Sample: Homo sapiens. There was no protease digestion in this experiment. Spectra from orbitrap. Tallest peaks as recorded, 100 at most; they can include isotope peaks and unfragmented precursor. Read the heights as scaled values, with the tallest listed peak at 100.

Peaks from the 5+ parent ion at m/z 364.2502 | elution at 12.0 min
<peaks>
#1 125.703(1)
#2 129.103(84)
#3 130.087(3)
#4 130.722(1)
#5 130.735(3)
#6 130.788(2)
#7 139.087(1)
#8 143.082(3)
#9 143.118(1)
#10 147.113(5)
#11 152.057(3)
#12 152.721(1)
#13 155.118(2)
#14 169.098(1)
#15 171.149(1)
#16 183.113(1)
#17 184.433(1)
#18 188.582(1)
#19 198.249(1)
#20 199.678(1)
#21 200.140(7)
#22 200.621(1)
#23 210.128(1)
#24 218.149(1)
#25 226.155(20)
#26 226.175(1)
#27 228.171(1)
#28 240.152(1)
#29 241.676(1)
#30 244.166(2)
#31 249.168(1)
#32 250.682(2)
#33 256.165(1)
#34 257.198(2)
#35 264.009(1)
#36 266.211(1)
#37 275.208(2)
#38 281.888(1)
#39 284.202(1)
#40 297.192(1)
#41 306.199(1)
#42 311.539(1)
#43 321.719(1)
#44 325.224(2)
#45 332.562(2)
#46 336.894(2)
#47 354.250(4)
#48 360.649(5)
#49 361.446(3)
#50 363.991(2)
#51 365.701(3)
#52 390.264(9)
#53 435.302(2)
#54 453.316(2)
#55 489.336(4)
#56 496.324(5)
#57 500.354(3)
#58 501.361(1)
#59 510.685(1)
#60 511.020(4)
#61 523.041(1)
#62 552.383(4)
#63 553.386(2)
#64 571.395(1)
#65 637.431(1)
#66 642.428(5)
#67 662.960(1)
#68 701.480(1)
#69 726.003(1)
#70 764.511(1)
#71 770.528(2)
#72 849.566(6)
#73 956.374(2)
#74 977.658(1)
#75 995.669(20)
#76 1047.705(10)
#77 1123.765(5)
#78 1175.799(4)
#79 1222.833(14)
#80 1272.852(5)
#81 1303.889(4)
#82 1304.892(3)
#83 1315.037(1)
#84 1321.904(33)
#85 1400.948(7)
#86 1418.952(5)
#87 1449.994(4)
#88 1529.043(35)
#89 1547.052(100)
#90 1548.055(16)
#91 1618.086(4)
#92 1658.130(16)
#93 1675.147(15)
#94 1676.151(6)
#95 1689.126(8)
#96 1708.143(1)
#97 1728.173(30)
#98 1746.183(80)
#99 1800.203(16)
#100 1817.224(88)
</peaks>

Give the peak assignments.
147.11 is y1, 275.21 is y2, 500.35 is y4, 250.68 is y4²⁺, 571.40 is y5, 642.43 is y6, 321.72 is y6²⁺, 770.53 is y7, 995.67 is y9, 332.56 is y9³⁺, 1123.77 is y10, 1222.83 is y11, 1321.90 is y12, 1449.99 is y13, 1547.05 is y14, 1675.15 is y15, 1746.18 is y16, 143.08 is b2, 496.32 is b5, 1047.71 is b10, 1175.80 is b11, 129.10 is y1-H2O, 130.09 is y1-NH3, 257.20 is y2-H2O, 1658.13 is y15-NH3, 240.15 is b5-NH3²⁺, 360.65 is p-H2O⁵⁺, 1817.22 is p, 169.10 is internal AP, 200.14 is internal AK, 226.16 is internal KP, 228.17 is internal KV, 297.19 is internal AKP, 325.22 is internal PKV, 354.25 is internal KPK, 453.32 is internal KPKV, 552.38 is internal PKVVK, 501.36 is y4 iso1, 553.39 is internal PKVVK iso1, 1548.06 is y14 iso1, 1676.15 is y15 iso1

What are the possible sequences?
1. AAKPKVVKPKKAAPKKK (almost certain)

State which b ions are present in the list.
b2, b5, b10 and b11.

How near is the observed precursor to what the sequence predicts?
Using the theoretical m/z of 364.2500, one obtains an error of +0.4 ppm.

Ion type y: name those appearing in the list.
y1, y2, y4, y5, y6, y7, y9, y10, y11, y12, y13, y14, y15 and y16.